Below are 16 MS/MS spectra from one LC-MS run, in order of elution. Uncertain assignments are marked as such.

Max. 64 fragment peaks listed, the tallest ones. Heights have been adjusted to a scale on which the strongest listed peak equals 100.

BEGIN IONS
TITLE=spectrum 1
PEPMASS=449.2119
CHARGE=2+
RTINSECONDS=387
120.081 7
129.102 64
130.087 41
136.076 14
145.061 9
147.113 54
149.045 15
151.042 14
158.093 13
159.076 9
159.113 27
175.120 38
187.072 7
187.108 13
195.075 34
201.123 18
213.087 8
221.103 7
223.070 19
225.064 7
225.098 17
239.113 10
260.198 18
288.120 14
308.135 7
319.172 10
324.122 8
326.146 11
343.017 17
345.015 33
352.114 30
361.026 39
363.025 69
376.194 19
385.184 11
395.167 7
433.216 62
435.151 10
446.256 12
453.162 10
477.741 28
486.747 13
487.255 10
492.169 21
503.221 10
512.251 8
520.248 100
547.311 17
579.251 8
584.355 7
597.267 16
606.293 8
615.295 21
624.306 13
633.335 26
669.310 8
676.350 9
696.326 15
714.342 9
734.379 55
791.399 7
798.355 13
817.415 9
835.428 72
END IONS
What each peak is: y1 +K 147.113, y5 669.310, y6 +E 798.355, y1-18 129.102, y1-17 130.087, b4-18 503.221, a2 201.123, immonium Y 136.076
Sequences that fit:
  VEEYTEK 90%

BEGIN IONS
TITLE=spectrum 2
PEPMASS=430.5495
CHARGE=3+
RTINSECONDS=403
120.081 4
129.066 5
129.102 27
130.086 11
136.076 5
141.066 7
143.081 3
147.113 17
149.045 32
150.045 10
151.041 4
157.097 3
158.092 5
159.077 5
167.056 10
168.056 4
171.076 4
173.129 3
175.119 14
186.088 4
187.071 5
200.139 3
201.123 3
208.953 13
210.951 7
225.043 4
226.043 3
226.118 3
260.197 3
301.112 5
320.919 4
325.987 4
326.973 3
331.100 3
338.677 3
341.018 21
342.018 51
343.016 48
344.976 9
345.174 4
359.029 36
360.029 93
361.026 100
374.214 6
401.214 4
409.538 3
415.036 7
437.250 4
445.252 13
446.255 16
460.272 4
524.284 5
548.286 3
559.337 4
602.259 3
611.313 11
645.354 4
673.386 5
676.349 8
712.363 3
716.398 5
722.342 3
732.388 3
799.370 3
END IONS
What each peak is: y1 +K 147.113, y2 +L 260.197, y4 +EA 460.272, y6 +GQ 645.354, y7 +A 716.398, y1-18 129.102, y1-17 130.086
Sequences that fit:
  NTDDKAGQEALK 90%
Likely co-fragmented peptide: M(+15.99)TSSYVR, 2+, precursor 430.20. Ions: y1 175.119, y3 437.250, y4 524.284, y5 611.313, y6 712.363

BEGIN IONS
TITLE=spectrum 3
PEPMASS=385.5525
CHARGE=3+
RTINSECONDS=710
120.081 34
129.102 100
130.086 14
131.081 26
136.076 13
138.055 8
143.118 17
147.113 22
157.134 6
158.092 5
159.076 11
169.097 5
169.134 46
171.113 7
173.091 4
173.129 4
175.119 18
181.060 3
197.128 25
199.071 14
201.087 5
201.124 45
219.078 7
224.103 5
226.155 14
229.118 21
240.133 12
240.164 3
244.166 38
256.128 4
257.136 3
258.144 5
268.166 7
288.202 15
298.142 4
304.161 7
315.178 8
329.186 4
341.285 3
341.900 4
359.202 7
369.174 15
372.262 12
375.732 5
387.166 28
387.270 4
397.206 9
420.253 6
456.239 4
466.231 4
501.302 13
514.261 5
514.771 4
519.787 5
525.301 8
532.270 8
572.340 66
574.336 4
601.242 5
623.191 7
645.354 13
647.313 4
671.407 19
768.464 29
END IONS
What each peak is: y1 +K 147.113, y2 +P 244.166, y3 +K 372.262, y4 +E 501.302, y5 +A 572.340, y6 +V 671.407, y7 +P 768.464, y8^2+ +A 420.253, b2 +VE 229.118, b9^2+ 456.239, y1-18 129.102, y1-17 130.086, y2-18 226.155, y7-18^2+ 375.732, b3-18 298.142, b4-18 369.174, b5-18 466.231, a2 201.124, SAP internal 256.128, APV internal 268.166, PVAE internal 397.206, PVAEK internal 525.301
Sequences that fit:
  VESAPVAEKPK 99%

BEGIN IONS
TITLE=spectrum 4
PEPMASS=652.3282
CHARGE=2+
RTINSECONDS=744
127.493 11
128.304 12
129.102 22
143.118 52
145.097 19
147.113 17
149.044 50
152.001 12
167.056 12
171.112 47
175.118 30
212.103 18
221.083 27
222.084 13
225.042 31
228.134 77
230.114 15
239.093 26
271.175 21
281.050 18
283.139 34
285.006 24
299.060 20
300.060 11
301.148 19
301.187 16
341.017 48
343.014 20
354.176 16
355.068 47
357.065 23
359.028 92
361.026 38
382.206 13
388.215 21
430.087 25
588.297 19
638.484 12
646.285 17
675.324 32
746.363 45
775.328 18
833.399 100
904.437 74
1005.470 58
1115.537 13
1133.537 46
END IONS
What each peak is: y1 +K 147.113, y3 +GP 301.187, y4 +S 388.215, y6 +AE 588.297, y7 +S 675.324, y8 +A 746.363, y9 +S 833.399, y10 +A 904.437, y11 +T 1005.470, y13 +GA 1133.537, b2 +VA 171.112, b3 +G 228.134, y1-18 129.102, y13-18 1115.537, b5-18 382.206, a2 143.118, GAT-18 internal 212.103, GAT internal 230.114, AGAT internal 301.148
Sequences that fit:
  VAGATASASAESGPK 99%

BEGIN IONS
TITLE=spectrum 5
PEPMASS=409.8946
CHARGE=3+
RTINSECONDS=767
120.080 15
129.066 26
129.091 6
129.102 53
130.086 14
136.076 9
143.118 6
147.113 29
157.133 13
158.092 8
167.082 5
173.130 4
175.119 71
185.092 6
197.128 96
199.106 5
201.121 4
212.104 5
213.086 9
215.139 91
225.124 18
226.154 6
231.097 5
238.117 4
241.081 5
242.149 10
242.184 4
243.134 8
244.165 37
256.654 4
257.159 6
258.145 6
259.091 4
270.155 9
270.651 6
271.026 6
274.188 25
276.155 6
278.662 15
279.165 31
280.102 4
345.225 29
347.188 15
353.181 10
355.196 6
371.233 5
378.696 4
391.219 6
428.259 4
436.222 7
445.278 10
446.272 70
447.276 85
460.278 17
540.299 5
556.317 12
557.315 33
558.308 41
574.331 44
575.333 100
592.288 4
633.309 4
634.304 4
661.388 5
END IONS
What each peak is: y1 +K 147.113, y2 +P 244.165, b2 +KL 242.184, b3 +E 371.233, b4 +G 428.259, b5 +Q 556.317, b5^2+ 278.662, b8^2+ +SNN 436.222, y1-18 129.102, y1-17 130.086
Sequences that fit:
  KLEGQSNNIPK 90%

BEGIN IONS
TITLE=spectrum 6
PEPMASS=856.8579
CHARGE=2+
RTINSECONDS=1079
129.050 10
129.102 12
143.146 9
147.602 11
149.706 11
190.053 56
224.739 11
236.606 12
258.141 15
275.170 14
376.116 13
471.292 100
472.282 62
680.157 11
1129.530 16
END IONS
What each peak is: y2 +QK 275.170, y4 +PV 471.292, b1 +(+42.01)-M(+15.99) 190.053, b3 +EG 376.116, y1-18 129.102, y2-17 258.141
Sequences that fit:
  (+42.01)-M(+15.99)EGSGGDSGSM(+15.99)ATPVQK 90%

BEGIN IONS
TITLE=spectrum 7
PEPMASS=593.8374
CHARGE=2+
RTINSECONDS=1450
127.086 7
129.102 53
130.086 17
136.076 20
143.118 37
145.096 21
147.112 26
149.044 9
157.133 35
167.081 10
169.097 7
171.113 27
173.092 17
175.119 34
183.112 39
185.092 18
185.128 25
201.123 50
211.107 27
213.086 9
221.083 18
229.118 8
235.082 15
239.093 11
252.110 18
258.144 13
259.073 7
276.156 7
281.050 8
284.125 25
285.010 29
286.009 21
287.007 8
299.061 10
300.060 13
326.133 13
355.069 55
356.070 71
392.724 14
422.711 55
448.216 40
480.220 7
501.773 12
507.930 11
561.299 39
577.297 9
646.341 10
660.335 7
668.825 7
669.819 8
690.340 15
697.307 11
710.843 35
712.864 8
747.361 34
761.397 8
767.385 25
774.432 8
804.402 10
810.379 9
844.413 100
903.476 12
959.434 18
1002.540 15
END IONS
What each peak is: y1 +K 147.112, y2 +E 276.156, y5 +LEQ 646.341, y6 +K 774.432, y7 +E 903.476, y8 +V 1002.540, y8^2+ 501.773, b2 +AI 185.128, y1-18 129.102, y1-17 130.086, y2-18 258.144, a2 157.133
Sequences that fit:
  AIVEKLEQEK 90%

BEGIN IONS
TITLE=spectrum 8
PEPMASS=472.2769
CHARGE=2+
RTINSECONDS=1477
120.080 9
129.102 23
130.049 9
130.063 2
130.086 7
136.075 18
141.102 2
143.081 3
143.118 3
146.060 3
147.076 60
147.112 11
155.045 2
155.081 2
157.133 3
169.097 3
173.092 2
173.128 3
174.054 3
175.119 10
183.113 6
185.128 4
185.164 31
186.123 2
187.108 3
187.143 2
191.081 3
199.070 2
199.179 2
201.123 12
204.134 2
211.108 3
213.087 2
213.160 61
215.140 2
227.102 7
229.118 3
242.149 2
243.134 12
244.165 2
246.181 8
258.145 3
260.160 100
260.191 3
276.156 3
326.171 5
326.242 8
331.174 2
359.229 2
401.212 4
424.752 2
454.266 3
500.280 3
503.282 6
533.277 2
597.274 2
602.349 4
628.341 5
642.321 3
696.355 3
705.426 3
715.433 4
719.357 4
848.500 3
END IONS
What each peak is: y1 +K 147.112, y2 +E 276.156, y4 +VQ 503.282, y5 +V 602.349, y6 +L 715.433, b2 +EV 229.118, y1-18 129.102, y1-17 130.086, y2-18 258.145, b2-18 211.108, a2 201.123
Sequences that fit:
  EVLVVQEK 90%

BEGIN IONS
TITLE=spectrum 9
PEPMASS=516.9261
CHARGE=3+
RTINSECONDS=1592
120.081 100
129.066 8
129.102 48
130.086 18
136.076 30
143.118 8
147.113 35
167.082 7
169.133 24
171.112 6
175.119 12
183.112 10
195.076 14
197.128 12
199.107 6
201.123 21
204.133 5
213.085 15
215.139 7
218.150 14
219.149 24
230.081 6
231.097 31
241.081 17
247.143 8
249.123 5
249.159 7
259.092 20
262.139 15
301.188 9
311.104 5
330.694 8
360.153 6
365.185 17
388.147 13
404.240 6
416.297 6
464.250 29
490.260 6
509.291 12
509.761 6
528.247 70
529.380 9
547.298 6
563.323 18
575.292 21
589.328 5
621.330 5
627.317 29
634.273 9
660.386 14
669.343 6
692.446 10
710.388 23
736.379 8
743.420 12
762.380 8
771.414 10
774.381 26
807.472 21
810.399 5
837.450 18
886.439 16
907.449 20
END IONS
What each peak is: y1 +R 175.119, y5 634.273, y6 +K 762.380, y11^2+ 669.343, b2-17 195.076, immonium Y 136.076
Sequences that fit:
  NPEAYVLKDQESR 90%

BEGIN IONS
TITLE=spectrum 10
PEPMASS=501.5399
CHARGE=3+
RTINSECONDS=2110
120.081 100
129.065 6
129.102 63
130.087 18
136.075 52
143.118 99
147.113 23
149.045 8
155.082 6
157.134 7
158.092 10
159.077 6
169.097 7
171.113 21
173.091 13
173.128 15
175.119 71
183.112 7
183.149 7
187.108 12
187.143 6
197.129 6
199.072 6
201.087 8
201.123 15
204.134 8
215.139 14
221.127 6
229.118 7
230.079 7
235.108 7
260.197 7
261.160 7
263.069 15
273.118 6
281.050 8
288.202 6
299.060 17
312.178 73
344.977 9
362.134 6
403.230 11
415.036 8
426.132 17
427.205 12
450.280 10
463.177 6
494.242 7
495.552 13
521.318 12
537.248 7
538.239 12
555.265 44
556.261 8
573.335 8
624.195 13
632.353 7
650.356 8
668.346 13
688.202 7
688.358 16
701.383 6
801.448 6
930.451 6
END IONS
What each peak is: y1 +R 175.119, y2 +H 312.178, y3 +D 427.205, y4 +Q 555.265, y5 +I 668.346, y7 +DF 930.451, b2 +M(+15.99)D 263.069, b3 +Y 426.132, b5 +M(+15.99)D 688.202, y1-17 158.092, y4-18 537.248, y4-17 538.239, b2-64 199.072, b3-64 362.134, b5-64 624.195, FI internal 261.160, immonium F 120.081, immonium Y 136.075
Sequences that fit:
  M(+15.99)DYM(+15.99)DFIQDHR 99%

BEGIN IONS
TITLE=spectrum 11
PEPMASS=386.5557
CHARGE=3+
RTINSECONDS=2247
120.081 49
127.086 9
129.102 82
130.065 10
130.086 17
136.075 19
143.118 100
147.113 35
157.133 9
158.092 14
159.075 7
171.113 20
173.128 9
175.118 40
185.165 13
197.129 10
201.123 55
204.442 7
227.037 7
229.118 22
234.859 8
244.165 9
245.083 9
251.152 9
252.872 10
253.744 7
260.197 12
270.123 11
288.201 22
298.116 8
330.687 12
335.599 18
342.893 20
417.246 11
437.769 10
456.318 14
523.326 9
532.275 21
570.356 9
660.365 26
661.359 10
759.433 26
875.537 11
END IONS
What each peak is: y1 +R 175.118, y2 +L 288.201, y3 +E 417.246, y4 +D 532.275, y5 +K 660.365, y5^2+ 330.687, y6 +V 759.433, b2 +GL 171.113, y1-17 158.092, a2 143.118
Sequences that fit:
  GLDIVKDELR 99%

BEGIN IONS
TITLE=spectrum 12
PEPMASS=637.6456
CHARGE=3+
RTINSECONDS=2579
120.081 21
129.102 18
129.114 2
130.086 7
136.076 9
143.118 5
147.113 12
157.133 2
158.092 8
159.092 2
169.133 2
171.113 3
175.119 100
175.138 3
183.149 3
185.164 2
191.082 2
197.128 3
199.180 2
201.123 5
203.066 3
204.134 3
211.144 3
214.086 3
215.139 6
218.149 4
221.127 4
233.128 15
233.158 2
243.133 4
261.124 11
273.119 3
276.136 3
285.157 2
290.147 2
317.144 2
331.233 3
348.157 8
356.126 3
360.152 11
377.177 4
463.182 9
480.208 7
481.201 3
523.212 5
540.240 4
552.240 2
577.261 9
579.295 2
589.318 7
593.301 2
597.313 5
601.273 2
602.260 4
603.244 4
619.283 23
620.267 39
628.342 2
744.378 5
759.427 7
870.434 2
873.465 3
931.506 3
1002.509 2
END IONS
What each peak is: y1 +K 147.113, y2 +A 218.149, y3 +L 331.233, y5 +EE 589.318, y7 +GI 759.427, y8 +N 873.465, y9 +E 1002.509, y1-18 129.102, y1-17 130.086, y2-17 201.123, b3-18 356.126, b6-18 744.378, immonium F 120.081
Sequences that fit:
  EPM(+15.99)KLFM(+15.99)ENGIEELAK 90%

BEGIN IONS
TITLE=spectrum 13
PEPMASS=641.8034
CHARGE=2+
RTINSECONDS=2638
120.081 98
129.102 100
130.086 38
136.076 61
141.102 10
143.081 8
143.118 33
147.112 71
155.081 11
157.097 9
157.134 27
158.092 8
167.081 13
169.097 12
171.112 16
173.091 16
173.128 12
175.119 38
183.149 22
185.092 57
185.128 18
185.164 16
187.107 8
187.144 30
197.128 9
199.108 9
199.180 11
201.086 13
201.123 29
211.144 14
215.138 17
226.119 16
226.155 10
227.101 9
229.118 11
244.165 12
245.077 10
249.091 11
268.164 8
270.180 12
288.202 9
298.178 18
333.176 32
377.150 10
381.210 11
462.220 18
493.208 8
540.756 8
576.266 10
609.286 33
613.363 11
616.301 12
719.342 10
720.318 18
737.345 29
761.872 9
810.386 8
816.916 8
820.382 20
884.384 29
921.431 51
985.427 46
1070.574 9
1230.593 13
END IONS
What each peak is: y1 +K 147.112, y3 +GE 333.176, y4 +E 462.220, y5 +F 609.286, y6 +Q 737.345, y7 +M(+15.99) 884.384, y8 +T 985.427, b2 +(+42.01)-AA 185.092, b3 +L 298.178, y1-18 129.102, y1-17 130.086, y6-18 719.342, y6-17 720.318, y7-64 820.382, y8-64 921.431, y9-18^2+ 540.756, b2-18 167.081, b4-18 381.210, a2 157.097, a3 270.180, AL-28 internal 157.134, AL internal 185.128, LT-28 internal 187.144, LT-18 internal 197.128, LT internal 215.138, TM(+15.99) internal 249.091, TM(+15.99)Q internal 377.150, immonium F 120.081
Sequences that fit:
  (+42.01)-AALTM(+15.99)QFEGEK 99%

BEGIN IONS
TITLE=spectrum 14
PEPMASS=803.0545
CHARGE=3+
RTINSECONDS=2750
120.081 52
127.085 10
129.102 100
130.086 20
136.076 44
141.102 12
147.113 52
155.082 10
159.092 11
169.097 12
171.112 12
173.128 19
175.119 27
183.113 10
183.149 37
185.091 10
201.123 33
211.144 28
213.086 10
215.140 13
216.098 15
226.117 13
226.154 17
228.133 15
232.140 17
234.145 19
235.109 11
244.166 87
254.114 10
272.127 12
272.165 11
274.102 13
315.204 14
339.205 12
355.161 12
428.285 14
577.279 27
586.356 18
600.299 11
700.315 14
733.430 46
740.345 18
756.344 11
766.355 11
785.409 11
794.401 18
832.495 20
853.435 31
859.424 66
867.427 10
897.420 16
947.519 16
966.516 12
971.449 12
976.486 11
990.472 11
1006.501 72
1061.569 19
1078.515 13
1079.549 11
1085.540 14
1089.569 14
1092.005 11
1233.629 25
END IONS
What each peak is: y1 +K 147.113, y2 +P 244.166, y3 +A 315.204, y6 +GLT 586.356, y7 +F 733.430, y8 +V 832.495, y9 +D 947.519, y10 +N 1061.569, b2 +LP 211.144, b9 971.449, y1-18 129.102, y1-17 130.086, y2-18 226.154, a2 183.149, immonium F 120.081
Sequences that fit:
  LPDGM(+15.99)KPSELDM(+15.99)NDVFGLTAPK 90%

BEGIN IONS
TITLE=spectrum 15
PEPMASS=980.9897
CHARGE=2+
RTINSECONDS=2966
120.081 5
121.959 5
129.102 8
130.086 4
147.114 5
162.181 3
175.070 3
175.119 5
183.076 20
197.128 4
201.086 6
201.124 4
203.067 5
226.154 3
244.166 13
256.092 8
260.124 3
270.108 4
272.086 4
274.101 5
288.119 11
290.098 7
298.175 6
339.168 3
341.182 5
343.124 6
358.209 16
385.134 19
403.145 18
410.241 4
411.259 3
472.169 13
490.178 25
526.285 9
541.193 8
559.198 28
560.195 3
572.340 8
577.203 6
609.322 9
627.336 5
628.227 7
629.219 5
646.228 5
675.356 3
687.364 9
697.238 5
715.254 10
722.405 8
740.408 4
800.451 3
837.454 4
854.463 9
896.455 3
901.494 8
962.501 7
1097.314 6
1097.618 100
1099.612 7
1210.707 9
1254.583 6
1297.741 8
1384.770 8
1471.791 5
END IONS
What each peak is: y1 +K 147.114, y2 +P 244.166, y3 +N 358.209, y14 1471.791, b2 +(+42.01)-SA 201.086, b3 +S 288.119, b4 +D 403.145, b5 +S 490.178, y1-18 129.102, y1-17 130.086, y2-18 226.154, y3-17 341.182, b2-18 183.076, b3-18 270.108, b4-18 385.134, b5-18 472.169, a3 260.124, ASD-18 internal 256.092, SDS-18 internal 272.086, ASD internal 274.101, SDS internal 290.098, SLP internal 298.175, LPVT internal 411.259, PVTLD internal 526.285
Sequences that fit:
  (+42.01)-SASDSTSSLPVTLDSINPK 80%
  (+42.01)-SASDSSTSLPVTLDSINPK 5%

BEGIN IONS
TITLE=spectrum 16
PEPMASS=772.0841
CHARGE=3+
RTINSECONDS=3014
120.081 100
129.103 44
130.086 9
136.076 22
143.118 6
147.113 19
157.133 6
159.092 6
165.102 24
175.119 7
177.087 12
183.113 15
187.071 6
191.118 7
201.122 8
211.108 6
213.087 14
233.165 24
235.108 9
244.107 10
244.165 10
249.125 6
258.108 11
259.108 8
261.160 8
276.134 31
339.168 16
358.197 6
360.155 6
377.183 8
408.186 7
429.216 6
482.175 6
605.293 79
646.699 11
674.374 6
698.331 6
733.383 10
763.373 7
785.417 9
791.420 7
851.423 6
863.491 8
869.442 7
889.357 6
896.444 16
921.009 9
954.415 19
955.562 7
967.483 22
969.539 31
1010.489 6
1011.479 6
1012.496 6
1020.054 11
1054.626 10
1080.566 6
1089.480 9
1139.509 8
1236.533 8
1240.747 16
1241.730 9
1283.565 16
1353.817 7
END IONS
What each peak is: y1 +K 147.113, y8 955.562, y9 +V 1054.626, y11 +SV 1240.747, y12 +L 1353.817, y16^2+ 863.491, y17^2+ +D 921.009, y18^2+ +P 969.539, y19^2+ +T 1020.054, b2 +FQ 276.134, b3 +T 377.183, y1-18 129.103, y1-17 130.086, b2-17 259.108, b3-17 360.155, immonium F 120.081
Sequences that fit:
  FQTPDGSEVLSVVIRPSNQLK 90%

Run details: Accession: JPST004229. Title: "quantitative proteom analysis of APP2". Species of origin: Arabidopsis thaliana. Digestion enzyme: trypsin. For these measurements the instrument was Orbitrap Exploris 480 and fragmentation was done by HCD.